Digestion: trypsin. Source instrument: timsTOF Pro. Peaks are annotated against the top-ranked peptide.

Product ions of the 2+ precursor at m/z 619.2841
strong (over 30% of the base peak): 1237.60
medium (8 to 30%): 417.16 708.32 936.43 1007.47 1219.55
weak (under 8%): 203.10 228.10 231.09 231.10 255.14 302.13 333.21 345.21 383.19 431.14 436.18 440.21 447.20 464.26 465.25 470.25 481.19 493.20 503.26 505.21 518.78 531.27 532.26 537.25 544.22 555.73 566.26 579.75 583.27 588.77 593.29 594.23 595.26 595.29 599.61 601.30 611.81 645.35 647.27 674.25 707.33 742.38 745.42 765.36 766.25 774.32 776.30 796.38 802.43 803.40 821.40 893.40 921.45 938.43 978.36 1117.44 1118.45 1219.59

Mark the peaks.
y3 = 333.21, y5 = 593.29, y6 = 708.32, y7 = 821.40, y8 = 936.43, y9 = 1007.47, b2 = 231.10, b3 = 302.13, b4 = 417.16, b7 = 774.32, y7-H2O = 803.40, a2 = 203.10

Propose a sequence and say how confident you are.
TEADIDEMVSK
Probability correct: 99%

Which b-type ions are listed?
b2, b3, b4 and b7.

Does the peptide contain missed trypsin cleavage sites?
Zero.

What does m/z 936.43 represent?
The annotation at m/z 936.43 is y8, which stands for the last 8 residues (DIDEMVSK), charge 1+.